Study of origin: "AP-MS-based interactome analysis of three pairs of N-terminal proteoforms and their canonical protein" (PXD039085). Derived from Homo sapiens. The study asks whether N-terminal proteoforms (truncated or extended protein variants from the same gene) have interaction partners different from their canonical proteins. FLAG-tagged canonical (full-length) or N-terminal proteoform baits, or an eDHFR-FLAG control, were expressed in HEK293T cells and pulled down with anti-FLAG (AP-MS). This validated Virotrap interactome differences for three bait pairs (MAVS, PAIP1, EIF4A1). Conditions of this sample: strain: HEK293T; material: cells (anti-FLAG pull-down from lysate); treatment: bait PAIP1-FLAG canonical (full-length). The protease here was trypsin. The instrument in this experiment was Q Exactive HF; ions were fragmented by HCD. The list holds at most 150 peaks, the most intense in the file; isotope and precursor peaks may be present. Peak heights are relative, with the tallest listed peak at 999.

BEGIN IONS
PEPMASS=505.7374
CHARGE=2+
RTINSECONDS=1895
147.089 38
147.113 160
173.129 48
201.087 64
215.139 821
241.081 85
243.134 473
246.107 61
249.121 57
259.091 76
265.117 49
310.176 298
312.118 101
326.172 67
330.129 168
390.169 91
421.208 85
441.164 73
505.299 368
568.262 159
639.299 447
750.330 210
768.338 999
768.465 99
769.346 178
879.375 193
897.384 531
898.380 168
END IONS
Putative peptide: LEEAEEYK, 99%
Modifications: none; Chemical formula: C44H67N9O18; Monoisotopic mass: 1009.4604 Da; Intensity explained: 85%; Protein's organism: Homo sapiens; Neutral mass: 1009.460 Da; Peptide ends: one end was not made by the enzyme; Stretches of unproven order: none
Interpreted peaks:
- y1, 147.113
- internal EA, 201.087
- a2, 215.139
- internal EE-H2O, 241.081
- b2, 243.134
- internal EE, 259.091
- y2, 310.176
- internal EEA-H2O, 312.118
- internal EEA, 330.129
- y3-H2O, 421.208
- y4, 568.262
- y5, 639.299
- y6-H2O, 750.330
- y6, 768.338
- y6 isotope, 769.346
- y7-H2O, 879.375
- y7, 897.384
- y7 isotope, 898.380